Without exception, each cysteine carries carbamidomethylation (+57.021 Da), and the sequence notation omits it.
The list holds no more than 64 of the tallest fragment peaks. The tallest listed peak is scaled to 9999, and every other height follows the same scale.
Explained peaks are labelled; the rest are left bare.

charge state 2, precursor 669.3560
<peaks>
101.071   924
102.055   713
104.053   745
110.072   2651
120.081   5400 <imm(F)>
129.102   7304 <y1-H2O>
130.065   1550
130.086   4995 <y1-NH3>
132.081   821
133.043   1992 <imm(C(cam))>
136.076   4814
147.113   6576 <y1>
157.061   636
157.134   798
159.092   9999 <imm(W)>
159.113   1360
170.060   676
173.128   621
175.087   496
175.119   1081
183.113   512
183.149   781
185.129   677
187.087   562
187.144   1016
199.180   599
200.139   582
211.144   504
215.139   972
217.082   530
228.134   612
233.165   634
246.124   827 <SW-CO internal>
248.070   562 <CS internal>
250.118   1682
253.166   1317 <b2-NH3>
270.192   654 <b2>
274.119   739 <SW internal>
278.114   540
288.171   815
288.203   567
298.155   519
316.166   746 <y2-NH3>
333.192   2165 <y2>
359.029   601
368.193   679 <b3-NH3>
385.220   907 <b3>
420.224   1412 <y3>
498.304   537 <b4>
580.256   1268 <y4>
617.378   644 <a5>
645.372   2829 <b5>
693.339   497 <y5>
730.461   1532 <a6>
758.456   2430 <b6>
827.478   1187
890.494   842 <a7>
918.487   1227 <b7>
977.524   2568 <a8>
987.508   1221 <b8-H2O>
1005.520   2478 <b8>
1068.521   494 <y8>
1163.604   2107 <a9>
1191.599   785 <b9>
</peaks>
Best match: IRDLFICSWK (99%)
Modified residues: only the fixed ones | Chemical formula: C62H96N16O15S | Precursor mass error: +0.9 ppm | Backbone bonds with an ion: 8 of 9 | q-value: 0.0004 | Measured neutral mass: 1336.697 Da

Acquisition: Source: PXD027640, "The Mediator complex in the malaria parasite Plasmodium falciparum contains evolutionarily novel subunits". Taxonomy: Plasmodium falciparum 3D7. Proteins were subjected to digestion with trypsin. Data acquired on Q Exactive.